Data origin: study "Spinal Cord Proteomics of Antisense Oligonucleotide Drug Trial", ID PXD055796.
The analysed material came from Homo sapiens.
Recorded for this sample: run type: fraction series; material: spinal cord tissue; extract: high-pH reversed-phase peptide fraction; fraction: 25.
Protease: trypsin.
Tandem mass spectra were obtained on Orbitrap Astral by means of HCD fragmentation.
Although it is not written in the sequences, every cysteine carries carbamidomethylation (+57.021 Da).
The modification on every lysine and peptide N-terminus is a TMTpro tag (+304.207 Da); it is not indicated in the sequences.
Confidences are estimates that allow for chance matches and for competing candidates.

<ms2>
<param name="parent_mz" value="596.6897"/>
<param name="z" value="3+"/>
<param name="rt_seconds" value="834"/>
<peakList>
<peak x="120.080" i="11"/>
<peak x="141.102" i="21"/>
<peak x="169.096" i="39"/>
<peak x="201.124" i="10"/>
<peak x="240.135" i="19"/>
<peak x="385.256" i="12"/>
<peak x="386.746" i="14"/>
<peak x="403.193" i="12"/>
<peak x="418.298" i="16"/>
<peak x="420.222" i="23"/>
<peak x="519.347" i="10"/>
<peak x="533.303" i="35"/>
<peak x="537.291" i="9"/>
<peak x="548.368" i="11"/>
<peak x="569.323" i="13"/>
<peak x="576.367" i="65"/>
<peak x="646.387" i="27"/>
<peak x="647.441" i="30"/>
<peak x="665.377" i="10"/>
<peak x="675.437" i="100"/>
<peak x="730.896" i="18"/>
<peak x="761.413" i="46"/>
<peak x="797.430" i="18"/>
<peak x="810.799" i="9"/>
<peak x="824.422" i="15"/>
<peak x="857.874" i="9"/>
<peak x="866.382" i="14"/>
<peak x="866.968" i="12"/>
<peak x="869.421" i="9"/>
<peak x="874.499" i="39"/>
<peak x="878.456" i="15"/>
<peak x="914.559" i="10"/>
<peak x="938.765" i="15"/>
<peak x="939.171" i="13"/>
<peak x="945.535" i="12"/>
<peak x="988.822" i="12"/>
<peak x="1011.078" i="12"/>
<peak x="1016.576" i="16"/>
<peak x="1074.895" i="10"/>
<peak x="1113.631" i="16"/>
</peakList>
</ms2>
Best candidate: LTGVPAALDLITSGR
Confidence in the match: confident
Competing matches: none found
Modifications: only the fixed ones
Formula: C73[13C]7H139N19[15N]2O24
Error: -0.3 ppm
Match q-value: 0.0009
Precursor neutral mass: 1787.047 Da
Order not shown by the fragments: T12-R15
Peak identities: b4 = 675.437, b3 = 576.367, y7 = 761.413, y8 = 874.499, int PA = 169.096, y5 = 533.303, a4 = 647.441, y6 = 646.387, y4 = 420.222, int PA-CO = 141.102, int PAA = 240.135, b1 = 418.298, y11 = 1113.631, y10 = 1016.576, y9 = 945.535, y4-NH3 = 403.193, a3 = 548.368, b2 = 519.347, b7 = 914.559